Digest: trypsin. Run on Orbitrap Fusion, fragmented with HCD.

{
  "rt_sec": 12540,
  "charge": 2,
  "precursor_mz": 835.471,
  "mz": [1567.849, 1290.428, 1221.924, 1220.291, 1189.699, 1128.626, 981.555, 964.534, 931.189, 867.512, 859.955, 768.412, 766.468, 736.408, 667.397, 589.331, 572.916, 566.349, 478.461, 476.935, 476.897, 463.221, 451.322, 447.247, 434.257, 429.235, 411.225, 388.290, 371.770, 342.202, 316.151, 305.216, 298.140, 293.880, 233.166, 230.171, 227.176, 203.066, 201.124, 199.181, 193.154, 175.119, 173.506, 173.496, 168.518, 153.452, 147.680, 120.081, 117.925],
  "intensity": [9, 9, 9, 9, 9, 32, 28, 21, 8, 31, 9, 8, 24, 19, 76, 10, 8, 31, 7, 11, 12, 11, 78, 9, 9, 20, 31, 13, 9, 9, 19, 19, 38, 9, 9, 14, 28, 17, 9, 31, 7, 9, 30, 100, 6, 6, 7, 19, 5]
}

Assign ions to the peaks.
y1	451.322
y2	566.349
y3	667.397
y4	766.468
y5	867.512
y6	981.555
y7	1128.626
b2	227.176
b3	342.202
b4	429.235
y6-NH3	964.534
b4-H2O	411.225
a2	199.181
int. SL	201.124
int. DS	203.066
int. IDS-H2O	298.140
int. IDS	316.151
int. DSLF	463.221
imm. F	120.081
intact tag	305.216

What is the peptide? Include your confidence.
IIDSLFNTVTDK[TMTpro] (99%)